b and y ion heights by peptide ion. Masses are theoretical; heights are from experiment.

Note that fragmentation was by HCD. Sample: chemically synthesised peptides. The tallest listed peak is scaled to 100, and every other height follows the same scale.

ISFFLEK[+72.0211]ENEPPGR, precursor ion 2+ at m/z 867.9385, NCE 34
175.119 (21) "y1"
201.123 (19) "b2"
232.140 (4) "y2"
329.193 (9) "y3"
348.192 (8) "b3"
426.246 (100) "y4"
495.260 (8) "b4"
555.289 (4) "y5"
608.344 (3) "b5"
669.331 (14) "y6"
798.374 (21) "y7"
998.490 (26) "y8"
1127.533 (39) "y9"
1240.617 (27) "y10"
1387.685 (14) "y11"
1534.754 (3) "y12"

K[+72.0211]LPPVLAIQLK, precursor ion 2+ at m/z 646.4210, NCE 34
147.113 (18) "y1"
260.197 (6) "y2"
314.207 (8) "b2"
388.255 (4) "y3"
441.295 (18) "y8 2+"
489.821 (100) "y9 2+"
501.340 (8) "y4"
572.377 (9) "y5"
685.461 (14) "y6"
784.529 (6) "y7"
881.582 (29) "y8"
978.635 (72) "y9"

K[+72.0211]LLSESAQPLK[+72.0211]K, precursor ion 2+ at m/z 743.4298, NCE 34
147.113 (13) "y1"
314.207 (50) "b2"
347.229 (31) "y2"
427.292 (34) "b3"
460.313 (4) "y3"
557.366 (100) "y4"
685.424 (4) "y5"
756.461 (8) "y6"
843.493 (19) "y7"
929.494 (3) "b8"
972.536 (14) "y8"
1026.547 (4) "b9"
1059.568 (47) "y9"
1172.652 (48) "y10"
1285.736 (6) "y11"

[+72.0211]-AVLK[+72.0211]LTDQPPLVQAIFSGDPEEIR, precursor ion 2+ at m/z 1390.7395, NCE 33
175.119 (14) "y1"
243.134 (26) "b2"
288.203 (11) "y2"
356.218 (37) "b3"
417.246 (4) "y3"
556.334 (19) "b4"
643.341 (100) "y5"
669.418 (5) "b5"
815.389 (4) "y7"
884.467 (5) "y16 2+"
902.421 (8) "y8"
1049.490 (11) "y9"
1162.574 (4) "y10"
1233.611 (5) "y11"
1361.670 (8) "y12"
1460.738 (5) "y13"
1670.875 (4) "y15"
1767.928 (25) "y16"

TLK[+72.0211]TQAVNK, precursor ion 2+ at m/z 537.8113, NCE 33
147.113 (11) "y1"
215.139 (22) "b2"
261.156 (31) "y2"
358.203 (1) "b6 2+"
360.224 (13) "y3"
415.255 (17) "b3"
430.745 (17) "y7 2+"
431.261 (18) "y4"
487.287 (8) "y8 2+"
516.303 (2) "b4"
559.320 (16) "y5"
644.361 (1) "b5"
660.367 (76) "y6"
715.398 (3) "b6"
814.467 (1) "b7"
860.484 (100) "y7"
973.568 (4) "y8"

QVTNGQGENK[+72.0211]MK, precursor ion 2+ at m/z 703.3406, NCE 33
147.113 (86) "y1"
228.134 (2) "b2"
278.153 (100) "y2"
478.269 (23) "y3"
592.312 (16) "y4"
628.305 (6) "b6"
685.326 (5) "b7"
814.369 (18) "b8"
928.412 (45) "b9"
1077.499 (29) "y9"
1128.528 (6) "b10"
1178.547 (2) "y10"
1259.568 (5) "b11"

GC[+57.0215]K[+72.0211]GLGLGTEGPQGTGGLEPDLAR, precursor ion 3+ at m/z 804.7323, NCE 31
175.119 (83) "y1"
246.156 (19) "y2"
286.164 (15) "y5 2+"
359.240 (16) "y3"
407.227 (2) "y7 2+"
418.175 (1) "b3"
458.731 (44) "b9 2+"
474.267 (9) "y4"
475.197 (12) "b4"
551.763 (1) "b11 2+"
571.320 (100) "y5"
645.302 (17) "b6"
655.839 (14) "y13 2+"
684.349 (21) "y14 2+"
692.830 (1) "b14 2+"
700.362 (43) "y6"
771.865 (8) "b16 2+"
799.394 (6) "y16 2+"
813.446 (17) "y7"
815.408 (7) "b8"
827.905 (1) "y17 2+"
856.917 (5) "b18 2+"
870.468 (27) "y8"
912.958 (6) "y19 2+"
916.456 (39) "b9"
927.489 (72) "y9"
969.965 (2) "b20 2+"
1028.537 (19) "y10"
1085.559 (49) "y11"
1102.520 (5) "b11"
1213.617 (9) "y12"
1310.670 (7) "y13"
1367.691 (1) "y14"
1384.653 (1) "b14"
1496.734 (1) "y15"

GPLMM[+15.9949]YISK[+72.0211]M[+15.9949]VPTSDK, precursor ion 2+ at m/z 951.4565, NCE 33
147.113 (13) "y1"
155.081 (33) "b2"
262.140 (8) "y2"
268.166 (26) "b3"
349.172 (14) "y3"
399.206 (4) "b4"
450.219 (9) "y4"
546.241 (4) "b5"
547.272 (100) "y5"
646.341 (12) "y6"
709.305 (4) "b6"
793.376 (9) "y7"
822.389 (2) "b7"
993.492 (4) "y8"
1080.524 (18) "y9"
1193.608 (9) "y10"
1356.672 (10) "y11"
1503.707 (2) "y12"

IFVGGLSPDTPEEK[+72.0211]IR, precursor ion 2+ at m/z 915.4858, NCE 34
175.119 (32) "y1"
261.160 (46) "b2"
288.203 (5) "y2"
474.271 (11) "b5"
488.319 (4) "y3"
578.796 (10) "y9 2+"
617.362 (10) "y4"
843.457 (31) "y6"
944.505 (42) "y7"
1059.532 (12) "y8"
1156.584 (100) "y9"
1243.616 (61) "y10"
1356.701 (14) "y11"
1413.722 (12) "y12"
1470.743 (33) "y13"
1569.812 (9) "y14"

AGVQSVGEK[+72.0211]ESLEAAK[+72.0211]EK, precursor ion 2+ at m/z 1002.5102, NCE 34
129.066 (14) "b2"
147.113 (28) "y1"
228.134 (67) "b3"
276.155 (41) "y2"
356.193 (25) "b4"
476.271 (83) "y3"
547.309 (48) "y4"
618.346 (70) "y5"
729.360 (100) "b14 2+"
747.388 (41) "y6"
947.504 (46) "y8"
1076.547 (28) "y9"
1462.727 (40) "y12"

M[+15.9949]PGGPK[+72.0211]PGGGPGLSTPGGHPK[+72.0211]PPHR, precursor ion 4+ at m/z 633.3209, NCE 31
175.119 (100) "y1"
253.645 (10) "y4 2+"
359.138 (17) "b4"
377.184 (7) "b7 2+"
402.230 (33) "y6 2+"
405.694 (6) "b8 2+"
409.231 (7) "y3"
434.205 (1) "b9 2+"
462.716 (7) "b10 2+"
470.759 (19) "y7 2+"
506.283 (24) "y4"
511.242 (8) "b11 2+"
536.286 (31) "y15 3+"
539.753 (5) "b12 2+"
555.294 (4) "y16 3+"
576.307 (79) "y10 2+"
593.308 (14) "y18 3+"
625.659 (15) "y19 3+"
626.831 (12) "y11 2+"
656.307 (38) "b6"
670.347 (59) "y12 2+"
726.889 (23) "y13 2+"
803.452 (74) "y6"
803.926 (18) "y15 2+"
810.381 (12) "b8"
832.437 (5) "y16 2+"
867.403 (16) "b9"
924.424 (15) "b10"
940.511 (6) "y7"
1054.554 (7) "y9"
1061.523 (3) "b22 2+"
1078.499 (11) "b12"
1151.607 (4) "y10"
1452.771 (2) "y13"

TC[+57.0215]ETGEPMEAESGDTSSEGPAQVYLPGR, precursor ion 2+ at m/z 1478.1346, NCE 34
175.119 (11) "y1"
232.140 (4) "y2"
262.086 (11) "b2"
329.193 (100) "y3"
391.128 (11) "b3"
442.277 (26) "y4"
492.176 (4) "b4"
549.197 (3) "b5"
605.341 (32) "y5"
678.240 (8) "b6"
704.409 (18) "y6"
832.468 (8) "y7"
903.505 (2) "y8"
1000.557 (11) "y9"
1035.376 (2) "b9"
1057.579 (27) "y10"
1106.413 (2) "b10"
1186.621 (6) "y11"
1273.654 (9) "y12"
1360.686 (8) "y13"
1461.733 (9) "y14"
1576.760 (2) "y15"
1633.782 (8) "y16"
1720.814 (11) "y17"
1849.856 (4) "y18"
1920.893 (5) "y19"